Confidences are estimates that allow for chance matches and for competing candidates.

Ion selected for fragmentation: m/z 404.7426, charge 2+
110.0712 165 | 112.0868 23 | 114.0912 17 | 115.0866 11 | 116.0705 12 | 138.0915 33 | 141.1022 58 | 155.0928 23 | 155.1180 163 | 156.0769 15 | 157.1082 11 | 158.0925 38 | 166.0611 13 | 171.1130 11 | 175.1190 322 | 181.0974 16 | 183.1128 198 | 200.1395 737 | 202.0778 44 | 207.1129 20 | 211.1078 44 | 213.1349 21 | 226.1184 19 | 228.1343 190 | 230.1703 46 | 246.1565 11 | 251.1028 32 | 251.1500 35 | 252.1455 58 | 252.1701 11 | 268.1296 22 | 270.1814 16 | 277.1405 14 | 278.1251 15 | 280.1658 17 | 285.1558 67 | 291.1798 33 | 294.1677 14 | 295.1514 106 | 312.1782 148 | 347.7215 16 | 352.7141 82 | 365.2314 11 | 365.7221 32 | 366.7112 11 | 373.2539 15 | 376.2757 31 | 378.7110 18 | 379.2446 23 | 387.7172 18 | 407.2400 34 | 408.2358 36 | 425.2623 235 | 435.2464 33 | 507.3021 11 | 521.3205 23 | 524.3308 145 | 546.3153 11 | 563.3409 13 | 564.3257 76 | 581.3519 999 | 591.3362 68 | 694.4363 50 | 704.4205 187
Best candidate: NLGVIHR
P(correct): 99%
Alternative assignments: none
PTMs: none | Molecular formula: C35H61N13O9 | Share of listed intensity explained: 71% | Backbone bonds with an ion: 6 of 6 | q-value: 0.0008 | Order taken from the database: none
Labelled peaks: 110.0712 (immonium H); 112.0868 (immonium R-NH3); 157.1082 (y1-H2O); 158.0925 (y1-NH3); 171.1130 (internal LG); 175.1190 (y1); 200.1395 (a2); 211.1078 (b2-NH3); 228.1343 (b2); 251.1500 (internal IH); 268.1296 (b3-NH3); 270.1814 (internal LGV); 285.1558 (b3); 291.1798 (y5^2); 294.1677 (y2-H2O); 295.1514 (y2-NH3); 312.1782 (y2); 347.7215 (y6^2); 407.2400 (internal GVIH); 408.2358 (y3-NH3); 425.2623 (y3); 507.3021 (y4-NH3); 524.3308 (y4); 564.3257 (y5-NH3); 581.3519 (y5); 694.4363 (y6)

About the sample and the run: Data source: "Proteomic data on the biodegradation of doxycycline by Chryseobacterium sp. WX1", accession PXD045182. Source organism: Chryseobacterium sp. P567. enzyme=trypsin. Mass spectrometer: Orbitrap Exploris 480. Fragmentation method: HCD.